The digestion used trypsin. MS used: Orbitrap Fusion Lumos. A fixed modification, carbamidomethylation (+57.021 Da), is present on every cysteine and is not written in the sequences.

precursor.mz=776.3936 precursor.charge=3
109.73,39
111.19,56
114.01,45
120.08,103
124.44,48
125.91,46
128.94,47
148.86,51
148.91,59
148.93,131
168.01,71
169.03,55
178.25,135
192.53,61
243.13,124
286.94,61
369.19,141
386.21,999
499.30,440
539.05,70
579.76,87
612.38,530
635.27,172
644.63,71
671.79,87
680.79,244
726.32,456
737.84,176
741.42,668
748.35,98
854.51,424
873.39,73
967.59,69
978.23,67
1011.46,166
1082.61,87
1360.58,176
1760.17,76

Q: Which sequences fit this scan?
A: AM(ox)EHLQPSTFSDLLELLPGGR
P(correct): 99%

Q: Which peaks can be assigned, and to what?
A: [(120.08, "imm(F)"), (243.13, "int. LE"), (369.19, "y4-NH3"), (386.21, "y4"), (499.30, "y5"), (579.76, "b10++"), (612.38, "y6"), (635.27, "int. PSTFSD"), (671.79, "b12-H2O++"), (680.79, "b12++"), (726.32, "b6"), (741.42, "y7"), (854.51, "y8"), (967.59, "y9"), (1011.46, "b9"), (1360.58, "b12")]

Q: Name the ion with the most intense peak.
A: m/z 386.21 is labelled y4, which refers to the last 4 residues (PGGR), charge 1+.